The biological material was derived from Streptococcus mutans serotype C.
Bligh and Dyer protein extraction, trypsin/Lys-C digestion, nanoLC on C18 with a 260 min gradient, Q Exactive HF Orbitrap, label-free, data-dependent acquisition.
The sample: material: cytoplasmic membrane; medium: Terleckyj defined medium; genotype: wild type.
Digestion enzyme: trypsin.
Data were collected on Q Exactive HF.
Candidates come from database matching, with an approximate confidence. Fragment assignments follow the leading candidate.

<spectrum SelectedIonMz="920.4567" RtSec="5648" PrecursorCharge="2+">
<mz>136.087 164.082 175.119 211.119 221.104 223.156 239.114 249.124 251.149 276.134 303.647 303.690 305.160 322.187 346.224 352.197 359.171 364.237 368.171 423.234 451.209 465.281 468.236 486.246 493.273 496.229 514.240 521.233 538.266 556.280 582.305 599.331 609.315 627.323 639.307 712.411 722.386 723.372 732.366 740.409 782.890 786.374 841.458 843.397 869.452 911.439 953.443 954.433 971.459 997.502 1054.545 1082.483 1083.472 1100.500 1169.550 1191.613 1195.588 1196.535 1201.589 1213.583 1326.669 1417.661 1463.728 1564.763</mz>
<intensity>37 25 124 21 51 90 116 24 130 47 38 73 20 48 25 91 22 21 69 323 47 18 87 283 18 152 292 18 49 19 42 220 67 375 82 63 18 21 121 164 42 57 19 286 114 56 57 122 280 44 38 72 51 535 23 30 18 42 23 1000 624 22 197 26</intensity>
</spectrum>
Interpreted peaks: y1+ at 175.119, int(TH-CO) at 211.119, int(TH-H2O) at 221.104, int(HL-CO) at 223.156, int(TH) at 239.114, int(FT) at 249.124, int(HL) at 251.149, b3+ at 276.134, y2-NH3+ at 305.160, y2+ at 322.187, int(THL) at 352.197, b4-H2O+ at 359.171, int(HLL) at 364.237, y3+ at 423.234, int(THLL) at 465.281, a5+ at 486.246, int(HLLE) at 493.273, b5-H2O+ at 496.229, b5+ at 514.240, y4-NH3+ at 521.233, y4+ at 538.266, a6+ at 599.331, b6-H2O+ at 609.315, b6+ at 627.323, y5+ at 639.307, a7+ at 712.411, y12++ at 732.366, b7+ at 740.409, y13++ at 782.890, y6+ at 786.374, a8+ at 841.458, y7+ at 843.397, b8+ at 869.452, parent-H2O++ at 911.439, y8-H2O+ at 953.443, y8-NH3+ at 954.433, y8+ at 971.459, b9+ at 997.502, y9-H2O+ at 1082.483, y9-NH3+ at 1083.472, y9+ at 1100.500, b11+ at 1201.589, y10+ at 1213.583, y11+ at 1326.669, b13+ at 1417.661, y12+ at 1463.728, y13+ at 1564.763
ID: AGFTHLLEQGFTDTFR (prob. 0.99)
Modifications: none
Formula: C84H122N22O25
Monoisotopic mass: 1838.8951 Da
Mass error: +2.0 ppm
Bond coverage: 13 of 15
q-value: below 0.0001
Observed mass: 1838.899 Da
Residues whose order the peaks leave open: A1-F3